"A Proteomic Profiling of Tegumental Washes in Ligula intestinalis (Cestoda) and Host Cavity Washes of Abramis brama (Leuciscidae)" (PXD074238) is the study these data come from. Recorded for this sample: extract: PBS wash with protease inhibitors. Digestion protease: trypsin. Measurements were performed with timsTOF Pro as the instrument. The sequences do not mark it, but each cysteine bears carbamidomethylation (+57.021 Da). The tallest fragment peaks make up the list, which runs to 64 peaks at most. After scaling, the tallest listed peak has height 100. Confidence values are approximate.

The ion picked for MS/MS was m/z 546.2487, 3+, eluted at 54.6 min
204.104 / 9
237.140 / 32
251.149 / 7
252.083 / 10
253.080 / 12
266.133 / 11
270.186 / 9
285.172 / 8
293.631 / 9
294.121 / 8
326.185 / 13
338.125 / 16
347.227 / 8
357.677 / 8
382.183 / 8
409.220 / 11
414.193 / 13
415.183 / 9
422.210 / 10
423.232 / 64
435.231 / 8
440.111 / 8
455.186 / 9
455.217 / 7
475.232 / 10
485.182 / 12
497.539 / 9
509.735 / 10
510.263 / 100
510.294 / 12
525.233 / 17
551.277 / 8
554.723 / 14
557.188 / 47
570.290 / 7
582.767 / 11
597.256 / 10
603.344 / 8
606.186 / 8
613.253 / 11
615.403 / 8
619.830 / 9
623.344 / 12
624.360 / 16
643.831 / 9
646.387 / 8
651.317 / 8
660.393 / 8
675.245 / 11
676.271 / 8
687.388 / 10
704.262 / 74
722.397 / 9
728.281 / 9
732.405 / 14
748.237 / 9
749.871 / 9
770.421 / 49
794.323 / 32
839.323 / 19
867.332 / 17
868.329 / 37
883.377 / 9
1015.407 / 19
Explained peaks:
ion	m/z
y3	326.185
y4	423.232
y5	510.263
b4	557.188
y6	623.344
b5	704.262
y7	770.421
a6	839.323
b6	867.332
Suggested sequence: VHCCFYFISPLGH
Est. probability: 99%
Backbone bonds with an ion: 7 of 12; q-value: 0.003; Specificity: one end was not made by the enzyme; Order not fixed by the main ion series: V1-C4, L11-H13